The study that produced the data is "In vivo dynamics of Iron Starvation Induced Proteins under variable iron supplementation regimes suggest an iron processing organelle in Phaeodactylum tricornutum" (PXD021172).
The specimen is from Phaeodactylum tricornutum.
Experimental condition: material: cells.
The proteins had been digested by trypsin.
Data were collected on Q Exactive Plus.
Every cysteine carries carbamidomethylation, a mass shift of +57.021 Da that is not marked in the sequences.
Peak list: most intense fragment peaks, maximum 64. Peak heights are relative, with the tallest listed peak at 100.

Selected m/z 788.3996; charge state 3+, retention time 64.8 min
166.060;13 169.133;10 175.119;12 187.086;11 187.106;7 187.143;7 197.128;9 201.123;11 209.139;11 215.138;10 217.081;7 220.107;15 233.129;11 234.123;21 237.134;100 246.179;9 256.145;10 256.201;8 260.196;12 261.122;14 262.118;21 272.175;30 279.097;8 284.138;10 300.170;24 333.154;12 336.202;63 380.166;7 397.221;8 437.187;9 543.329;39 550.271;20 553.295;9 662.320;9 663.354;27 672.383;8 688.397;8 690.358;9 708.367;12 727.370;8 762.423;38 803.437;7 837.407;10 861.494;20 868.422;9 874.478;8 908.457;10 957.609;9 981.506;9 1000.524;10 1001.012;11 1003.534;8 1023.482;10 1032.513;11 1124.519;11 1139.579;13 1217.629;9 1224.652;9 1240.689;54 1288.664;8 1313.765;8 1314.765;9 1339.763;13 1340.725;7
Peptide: IWCGSTIEKADVEALM(+15.99)PWLK [good]
Modified residues: oxidation on M16
Molecular formula: C107H167N25O31S2
Calculated monoisotopic mass: 2362.1701 Da
Error: +2.9 ppm
Bond coverage: 9 of 19
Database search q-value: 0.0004
From protein: phosphoserine transaminase (PTTT1_LOCUS269, A0A8J9WZU8)
Position in protein: 344-363
Species: Phaeodactylum tricornutum
Precursor neutral mass: 2362.177 Da
Marked peaks: 543.329 = y4, 272.175 = a2, 300.170 = b2, 260.196 = y2, 1032.513 = y18++, 837.407 = b15++, 1224.652 = y11-CH4SO, 1217.629 = y10, 690.358 = y5, 1003.534 = y8, 874.478 = y7, 1288.664 = y11, 803.437 = y6